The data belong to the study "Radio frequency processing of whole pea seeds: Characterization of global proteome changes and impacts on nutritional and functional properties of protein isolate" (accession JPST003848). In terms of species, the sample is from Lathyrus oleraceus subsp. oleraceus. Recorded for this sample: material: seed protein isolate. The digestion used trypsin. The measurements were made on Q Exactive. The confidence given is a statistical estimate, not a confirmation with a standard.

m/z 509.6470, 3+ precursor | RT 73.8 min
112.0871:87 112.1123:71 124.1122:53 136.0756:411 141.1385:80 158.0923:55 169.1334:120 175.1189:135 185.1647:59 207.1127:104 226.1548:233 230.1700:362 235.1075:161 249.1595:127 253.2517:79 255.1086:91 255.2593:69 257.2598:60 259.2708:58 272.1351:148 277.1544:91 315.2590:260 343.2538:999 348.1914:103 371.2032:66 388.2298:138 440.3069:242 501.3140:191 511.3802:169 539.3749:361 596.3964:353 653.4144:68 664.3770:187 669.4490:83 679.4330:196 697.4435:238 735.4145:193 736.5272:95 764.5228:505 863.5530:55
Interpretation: (+229.16)-LPVGT(-18.01)IAYLVNR (prob. 0.55) / anything else (prob. 0.45)
Precursor neutral mass: 1525.919 Da
Peak identities: 112.0871 = Imm-R-NH3 | 136.0756 = Imm-Y | 158.0923 = y1-NH3 | 175.1189 = y1 | 207.1127 = internal-AY-CO | 230.1700 = whole tag | 235.1075 = internal-AY | 249.1595 = internal-YL-CO | 272.1351 = y2-NH3 | 277.1544 = internal-YL | 315.2590 = a1 | 343.2538 = b1 | 348.1914 = internal-IAY | 371.2032 = y3-NH3 | 388.2298 = y3 | 440.3069 = b2 | 501.3140 = y4 | 511.3802 = a3 | 539.3749 = b3 | 596.3964 = b4 | 664.3770 = y5 | 679.4330 = b5 | 735.4145 = y6 | 863.5530 = b7